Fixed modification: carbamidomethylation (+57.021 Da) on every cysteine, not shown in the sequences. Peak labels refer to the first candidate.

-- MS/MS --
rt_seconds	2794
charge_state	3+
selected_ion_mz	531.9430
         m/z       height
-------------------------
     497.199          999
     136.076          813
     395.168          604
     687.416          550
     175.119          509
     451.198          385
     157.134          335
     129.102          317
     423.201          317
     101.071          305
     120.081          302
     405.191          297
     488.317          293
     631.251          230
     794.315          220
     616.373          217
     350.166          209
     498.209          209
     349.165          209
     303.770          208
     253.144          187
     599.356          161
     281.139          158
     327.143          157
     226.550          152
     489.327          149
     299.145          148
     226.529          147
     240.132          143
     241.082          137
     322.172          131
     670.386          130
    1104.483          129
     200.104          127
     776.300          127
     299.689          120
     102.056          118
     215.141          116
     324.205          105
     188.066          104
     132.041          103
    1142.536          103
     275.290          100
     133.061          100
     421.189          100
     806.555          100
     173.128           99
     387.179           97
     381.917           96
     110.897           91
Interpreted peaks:
| m/z | ion |
|---|---|
| 101.071 | imm. Q |
| 102.056 | imm. E |
| 136.076 | imm. Y |
| 175.119 | y1+ |
| 240.132 | b2-H2O+ |
| 299.689 | y5-H2O++ |
| 387.179 | b3+ |
| 488.317 | y4+ |
| 498.209 | b4-H2O+ |
| 599.356 | y5-NH3+ |
| 616.373 | y5+ |
| 631.251 | b5+ |
| 670.386 | y6-NH3+ |
| 687.416 | y6+ |
| 776.300 | b6-H2O+ |
| 794.315 | b6+ |
Suggested sequence: KEEEDYIAQTLVR (99%)
Chemical formula: C69H112N18O25; Precursor error: +1.6 ppm; Backbone bonds with an ion: 7 of 12; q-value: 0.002; Source protein: Paramyosin, short form (Prm, P35416); Measured neutral mass: 1592.807 Da; Residues the ladder does not order: K1-E3, E4-D5, T10-V12

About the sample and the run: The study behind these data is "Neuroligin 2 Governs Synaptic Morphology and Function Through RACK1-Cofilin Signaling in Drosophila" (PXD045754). Sample from Drosophila melanogaster. Experimental condition: extract: affinity pull-down. The peptides come from proteins digested with trypsin. Instrument = Q Exactive; fragmentation = HCD.